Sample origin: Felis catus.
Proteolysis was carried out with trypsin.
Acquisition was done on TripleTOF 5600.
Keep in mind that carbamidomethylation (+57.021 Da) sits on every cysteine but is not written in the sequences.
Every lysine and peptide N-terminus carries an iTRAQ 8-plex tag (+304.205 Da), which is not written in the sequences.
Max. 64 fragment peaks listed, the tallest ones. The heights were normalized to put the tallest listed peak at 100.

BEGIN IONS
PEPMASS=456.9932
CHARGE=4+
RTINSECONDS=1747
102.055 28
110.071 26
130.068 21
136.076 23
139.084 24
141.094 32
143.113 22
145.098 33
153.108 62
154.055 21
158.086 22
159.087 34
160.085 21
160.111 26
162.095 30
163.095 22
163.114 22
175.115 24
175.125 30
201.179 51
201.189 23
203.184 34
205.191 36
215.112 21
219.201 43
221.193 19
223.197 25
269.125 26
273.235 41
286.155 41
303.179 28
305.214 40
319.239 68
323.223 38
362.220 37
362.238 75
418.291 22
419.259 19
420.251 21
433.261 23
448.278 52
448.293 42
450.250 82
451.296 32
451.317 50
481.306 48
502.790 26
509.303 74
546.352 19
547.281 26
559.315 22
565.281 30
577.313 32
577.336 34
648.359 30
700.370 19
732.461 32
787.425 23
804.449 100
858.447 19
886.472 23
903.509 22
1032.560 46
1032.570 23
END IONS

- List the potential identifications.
  LDRDVEVEDFQR
Assignment confidence: 90%

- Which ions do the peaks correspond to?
  804.449: b(4); 450.250: y(3); 1032.560: b(6); 286.155: y(2)-NH3; 305.214: intact tag; 565.281: y(4); 102.055: immonium E; 303.179: y(2); 787.425: b(4)-NH3; 418.291: b(1); 903.509: b(5)

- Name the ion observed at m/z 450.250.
  The peak at m/z 450.250 is the ion y(3), which here means the last 3 residues (FQR), charge 1+.